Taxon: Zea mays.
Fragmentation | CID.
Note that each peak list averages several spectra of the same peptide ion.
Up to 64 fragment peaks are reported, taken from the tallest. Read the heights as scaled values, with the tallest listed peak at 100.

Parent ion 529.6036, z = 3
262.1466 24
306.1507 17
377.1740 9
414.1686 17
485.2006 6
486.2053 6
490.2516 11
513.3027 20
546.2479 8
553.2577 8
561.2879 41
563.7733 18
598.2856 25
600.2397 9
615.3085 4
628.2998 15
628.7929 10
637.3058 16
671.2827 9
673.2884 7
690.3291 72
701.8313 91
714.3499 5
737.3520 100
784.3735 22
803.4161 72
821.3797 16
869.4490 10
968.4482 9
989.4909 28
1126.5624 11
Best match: LAFEHWIEAIDSR (prob. 0.99)
Mods: none
Chemical formula: C73H107N19O21
Calculated monoisotopic mass: 1585.7889 Da
Intensity explained: 82%
Bonds covered: 11 of 12
Residues the ladder does not order: S12-R13
Fragment ions: 737.3520 = y12++; 701.8313 = y11++; 690.3291 = y6; 803.4161 = y7; 561.2879 = y5; 989.4909 = y8; 598.2856 = b5; 262.1466 = y2; 784.3735 = b6; 563.7733 = y9++; 414.1686 = int(FEH); 628.2998 = y10++; 490.2516 = y4; 1126.5624 = y9; 628.7929 = y10++ isotope; 377.1740 = y3; 600.2397 = int(FEHW); 673.2884 = y6-NH3; 485.2006 = int(AFEH)